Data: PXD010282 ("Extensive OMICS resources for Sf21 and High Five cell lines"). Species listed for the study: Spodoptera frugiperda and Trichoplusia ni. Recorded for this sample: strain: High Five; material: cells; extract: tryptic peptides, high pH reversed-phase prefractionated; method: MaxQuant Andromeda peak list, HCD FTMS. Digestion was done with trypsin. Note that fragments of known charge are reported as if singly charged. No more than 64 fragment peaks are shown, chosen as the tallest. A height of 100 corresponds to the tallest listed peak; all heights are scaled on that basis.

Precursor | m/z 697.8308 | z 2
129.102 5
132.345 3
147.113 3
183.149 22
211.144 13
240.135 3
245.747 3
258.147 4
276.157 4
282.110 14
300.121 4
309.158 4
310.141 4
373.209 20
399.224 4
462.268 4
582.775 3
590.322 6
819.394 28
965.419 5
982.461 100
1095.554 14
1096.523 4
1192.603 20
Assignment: DSPIYNDQSTVR
Match probability: 99%
PTMs: none
Monoisotopic mass: 1393.6474 Da
Precursor mass error: -0.2 ppm
Taxon: Trichoplusia ni
Neutral mass: 1393.647 Da
Order not shown by the fragments: D1-S2, N6-D7, S9-R12
Peak labels:
ion	m/z
internal PI-CO	183.149
internal PI	211.144
b3-H2O	282.110
b3	300.121
y4	462.268
y5	590.322
y7	819.394
y8-NH3	965.419
y8	982.461
y9	1095.554
y10	1192.603